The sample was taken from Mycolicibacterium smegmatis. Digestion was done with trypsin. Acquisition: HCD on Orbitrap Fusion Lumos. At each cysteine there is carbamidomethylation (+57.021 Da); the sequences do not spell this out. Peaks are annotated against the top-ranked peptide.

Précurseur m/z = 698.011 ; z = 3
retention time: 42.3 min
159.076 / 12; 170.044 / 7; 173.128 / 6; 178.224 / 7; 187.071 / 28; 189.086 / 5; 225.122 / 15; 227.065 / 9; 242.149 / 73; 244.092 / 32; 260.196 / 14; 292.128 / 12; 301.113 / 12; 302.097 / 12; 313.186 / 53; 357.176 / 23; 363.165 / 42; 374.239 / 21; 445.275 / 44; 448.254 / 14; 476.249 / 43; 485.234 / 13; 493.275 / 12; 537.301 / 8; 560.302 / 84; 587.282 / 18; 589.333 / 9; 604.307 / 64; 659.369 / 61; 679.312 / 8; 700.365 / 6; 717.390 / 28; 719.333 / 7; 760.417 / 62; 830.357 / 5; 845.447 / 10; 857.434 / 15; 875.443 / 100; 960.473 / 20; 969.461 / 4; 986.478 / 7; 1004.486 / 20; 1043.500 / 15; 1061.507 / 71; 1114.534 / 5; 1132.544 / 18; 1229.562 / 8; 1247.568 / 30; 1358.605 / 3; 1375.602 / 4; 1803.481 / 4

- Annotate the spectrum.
  260.196	y2
374.239	y3
445.275	y4
560.302	y5
659.369	y6
760.417	y7
875.443	y8
1004.486	y9
1061.507	y10
1132.544	y11
1247.568	y12
242.149	b2
313.186	b3
476.249	b4
604.307	b5
717.390	b6
845.447	b7
960.473	b8
857.434	y8-H2O
986.478	y9-H2O
1043.500	y10-H2O
1114.534	y11-H2O
1229.562	y12-H2O
1358.605	y13-NH3
679.312	y13-H2O 2+
225.122	b2-NH3
587.282	b5-NH3
700.365	b6-NH3
448.254	a4
159.076	int. DA-CO
187.071	int. DA
244.092	int. QD
292.128	int. YQ
301.113	int. DAN
302.097	int. GED
357.176	int. LQD
363.165	int. QAY
485.234	int. QLQD

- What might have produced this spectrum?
  LQAYQLQDAGEDTVDANLK (secure)

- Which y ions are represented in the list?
  y2, y3, y4, y5, y6, y7, y8, y9, y10, y11 and y12.

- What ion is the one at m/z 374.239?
  m/z 374.239: y3, the last 3 residues (NLK), charge 1+.